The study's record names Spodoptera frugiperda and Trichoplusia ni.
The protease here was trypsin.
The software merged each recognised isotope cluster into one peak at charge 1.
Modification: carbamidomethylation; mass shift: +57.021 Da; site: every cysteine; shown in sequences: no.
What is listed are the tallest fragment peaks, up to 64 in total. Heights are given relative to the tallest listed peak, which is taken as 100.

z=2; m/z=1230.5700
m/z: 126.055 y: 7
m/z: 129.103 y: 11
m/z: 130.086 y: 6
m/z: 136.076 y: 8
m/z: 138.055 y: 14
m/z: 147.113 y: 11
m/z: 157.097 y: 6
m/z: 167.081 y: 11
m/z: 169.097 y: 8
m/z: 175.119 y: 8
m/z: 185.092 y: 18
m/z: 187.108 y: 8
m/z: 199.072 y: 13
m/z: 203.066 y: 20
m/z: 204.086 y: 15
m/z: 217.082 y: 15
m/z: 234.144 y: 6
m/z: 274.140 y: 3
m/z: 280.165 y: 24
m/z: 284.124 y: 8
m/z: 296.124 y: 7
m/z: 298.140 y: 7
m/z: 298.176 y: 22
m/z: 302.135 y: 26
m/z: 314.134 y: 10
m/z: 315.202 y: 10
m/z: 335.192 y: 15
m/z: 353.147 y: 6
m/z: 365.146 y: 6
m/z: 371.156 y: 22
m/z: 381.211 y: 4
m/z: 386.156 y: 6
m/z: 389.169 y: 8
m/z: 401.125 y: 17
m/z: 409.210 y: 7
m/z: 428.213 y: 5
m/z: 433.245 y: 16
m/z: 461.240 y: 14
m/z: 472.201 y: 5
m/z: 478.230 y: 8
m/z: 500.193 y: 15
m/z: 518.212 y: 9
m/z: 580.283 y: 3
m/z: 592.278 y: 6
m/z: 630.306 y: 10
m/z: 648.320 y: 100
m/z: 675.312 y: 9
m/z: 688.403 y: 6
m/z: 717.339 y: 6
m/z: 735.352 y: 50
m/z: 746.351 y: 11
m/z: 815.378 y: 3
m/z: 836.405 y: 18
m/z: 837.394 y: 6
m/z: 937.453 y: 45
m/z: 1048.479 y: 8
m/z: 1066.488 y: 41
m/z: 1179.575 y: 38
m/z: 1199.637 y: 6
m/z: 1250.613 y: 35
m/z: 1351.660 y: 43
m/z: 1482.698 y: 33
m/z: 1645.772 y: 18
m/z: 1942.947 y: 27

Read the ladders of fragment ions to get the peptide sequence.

With a charge of 2+, the precursor at m/z 1230.5700 amounts to 2459.125 Da as a neutral molecule.

Start at 19.018 (water plus a proton) and follow the y series from the C-terminus:
y1 147.113: +128.095 = K
y2 234.144: +87.031 = S
y3 335.192: +101.048 = T
y 648.320: +313.128 = a gap, not read here
y 735.352: +87.032 = S
y 836.405: +101.053 = T
y 937.453: +101.048 = T
y 1066.488: +129.035 = E
y 1179.575: +113.087 = L/I
y 1250.613: +71.038 = A
y 1351.660: +101.047 = T
y 1482.698: +131.038 = M
y 1645.772: +163.074 = Y
y 1942.947: +297.175 = a gap, not read here
End of the y ladder to MH+: 517.19 = a gap, not read here

Start at 1.007 (a proton) and follow the b series from the N-terminus:
b2 203.066: +202.059 = a mass that would fit A + M, or D + S
b3 302.135: +99.069 = V
b4 389.169: +87.034 = S
b5 518.212: +129.043 = E
b 815.378: +297.166 = a gap, not read here

Combined: [202.059 Da]VSE[297.166 Da]YMTALETTS[313.128 Da]TSK. These steps give only the mass of each gap. L stands for leucine or isoleucine, which have the same mass.

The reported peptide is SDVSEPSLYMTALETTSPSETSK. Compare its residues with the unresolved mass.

- SD: calculated 202.059, observed 202.059
- PSL: calculated 297.169, observed 297.166
- PSE: calculated 313.127, observed 313.128
Whole peptide: calculated 2459.126 Da, measured 2459.125.

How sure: near certain
Labelled peaks: 129.103 is y1-H2O; 130.086 is y1-NH3; 136.076 is Y immonium; 147.113 is y1; 157.097 is int(PS-CO); 167.081 is int(PS-H2O); 169.097 is int(VS-H2O); 185.092 is int(PS); 187.108 is int(VS); 199.072 is int(SE-H2O); 203.066 is b2; 217.082 is int(SE); 234.144 is y2; 274.140 is a3; 280.165 is int(PSL-H2O); 284.124 is b3-H2O; 296.124 is int(SEP-H2O); 298.176 is int(PSL); 302.135 is b3; 314.134 is int(SEP); 335.192 is y3; 371.156 is b4-H2O; 389.169 is b4; 461.240 is int(PSLY); 518.212 is b5; 592.278 is int(PSLYM); 630.306 is y6-H2O; 648.320 is y6; 717.339 is y7-H2O; 735.352 is y7; 815.378 is b8; 836.405 is y8; 937.453 is y9; 1048.479 is y10-H2O; 1066.488 is y10; 1179.575 is y11; 1250.613 is y12; 1351.660 is y13; 1482.698 is y14; 1645.772 is y15; 1942.947 is y18